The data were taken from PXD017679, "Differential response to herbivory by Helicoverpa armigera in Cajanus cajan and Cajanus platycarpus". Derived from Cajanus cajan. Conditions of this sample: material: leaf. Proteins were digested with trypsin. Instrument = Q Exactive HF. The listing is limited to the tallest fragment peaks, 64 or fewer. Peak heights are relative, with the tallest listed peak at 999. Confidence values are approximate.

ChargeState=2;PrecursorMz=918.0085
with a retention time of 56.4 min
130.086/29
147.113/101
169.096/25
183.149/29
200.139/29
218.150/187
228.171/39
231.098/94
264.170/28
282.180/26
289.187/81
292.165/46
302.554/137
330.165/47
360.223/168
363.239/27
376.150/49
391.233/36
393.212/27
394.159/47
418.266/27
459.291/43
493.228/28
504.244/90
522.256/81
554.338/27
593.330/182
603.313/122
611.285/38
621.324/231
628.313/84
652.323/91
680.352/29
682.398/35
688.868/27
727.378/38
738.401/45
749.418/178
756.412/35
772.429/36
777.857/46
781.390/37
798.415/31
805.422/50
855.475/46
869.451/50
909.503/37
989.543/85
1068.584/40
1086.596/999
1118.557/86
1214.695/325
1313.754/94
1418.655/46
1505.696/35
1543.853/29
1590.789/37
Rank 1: KYTEVKPALTNMVAAAK
Confidence: confident
Other candidates: none close
PTMs: none
Theoretical neutral mass: 1834.0023 Da
Matched intensity: 80%
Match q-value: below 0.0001
Residues whose order the peaks leave open: K1-Y2, A8-L9, T10-M12
What each peak is: 130.086 (y1-NH3) | 147.113 (y1) | 169.096 (int(PA)) | 200.139 (y2-H2O) | 218.150 (y2) | 228.171 (int(VK)) | 231.098 (int(TE)) | 264.170 (a2) | 282.180 (int(PAL)) | 289.187 (y3) | 292.165 (b2) | 330.165 (int(TEV)) | 360.223 (y4) | 376.150 (int(YTE-H2O)) | 393.212 (b3) | 394.159 (int(YTE)) | 459.291 (y5) | 493.228 (int(YTEV)) | 504.244 (b4-H2O) | 522.256 (b4) | 593.330 (a5) | 603.313 (b5-H2O) | 621.324 (b5) | 628.313 (int(PALTNM)) | 680.352 (b12-NH3^2) | 688.868 (b12^2) | 738.401 (b13^2) | 749.418 (b6) | 772.429 (y15^2) | 805.422 (y8) | 909.503 (p-NH3^2) | 989.543 (y10) | 1068.584 (y11-H2O) | 1086.596 (y11) | 1214.695 (y12) | 1313.754 (y13) | 1543.853 (y15)